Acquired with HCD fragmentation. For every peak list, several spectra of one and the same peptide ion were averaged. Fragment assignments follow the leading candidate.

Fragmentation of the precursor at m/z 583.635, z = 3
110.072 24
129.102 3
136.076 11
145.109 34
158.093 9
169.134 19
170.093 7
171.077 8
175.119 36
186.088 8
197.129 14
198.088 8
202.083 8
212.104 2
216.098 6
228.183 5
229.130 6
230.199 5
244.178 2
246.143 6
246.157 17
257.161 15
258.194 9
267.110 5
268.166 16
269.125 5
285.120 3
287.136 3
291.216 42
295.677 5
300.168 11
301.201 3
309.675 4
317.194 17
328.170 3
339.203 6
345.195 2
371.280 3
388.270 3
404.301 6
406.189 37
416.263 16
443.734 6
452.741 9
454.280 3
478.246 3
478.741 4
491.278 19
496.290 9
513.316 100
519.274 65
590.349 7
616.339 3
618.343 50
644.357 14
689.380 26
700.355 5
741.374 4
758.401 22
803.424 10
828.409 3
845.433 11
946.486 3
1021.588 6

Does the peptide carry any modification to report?
Yes, the peptide bears an iTRAQ 4-plex tag on the N-terminus and carbamidomethylation on C2.

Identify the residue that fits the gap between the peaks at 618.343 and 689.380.
Taking the difference yields 71.037, in agreement with alanine (A), residue mass 71.037.

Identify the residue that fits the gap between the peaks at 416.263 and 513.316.
Spacing 97.053 -> proline (P), residue mass 97.053.

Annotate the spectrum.
m/z 145.109: whole tag
m/z 158.093: y1-17
m/z 169.134: int PV-28
m/z 175.119: y1
m/z 186.088: int AN
m/z 197.129: int PV
m/z 198.088: int NT-18
m/z 202.083: int SN
m/z 216.098: int NT
m/z 229.130: y2-17
m/z 246.157: b1
m/z 257.161: y5^2
m/z 268.166: int PVA
m/z 269.125: int ANT-18
m/z 287.136: int ANT
m/z 300.168: y3-17
m/z 317.194: y3
m/z 328.170: int MPV
m/z 339.203: int PVAA
m/z 406.189: b2
m/z 416.263: y4
m/z 491.278: a3
m/z 496.290: y5-17
m/z 513.316: y5
m/z 519.274: b3
m/z 590.349: a4
m/z 618.343: b4
m/z 644.357: y6
m/z 689.380: b5
m/z 741.374: y7-17
m/z 758.401: y7
m/z 803.424: b6
m/z 828.409: y8-17
m/z 845.433: y8
m/z 946.486: y9

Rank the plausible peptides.
(+144.10)-TC(+57.02)LVANTSNMPVAAR
Match probability: 99%
Competing matches: none

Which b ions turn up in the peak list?
b1, b2, b3, b4, b5 and b6.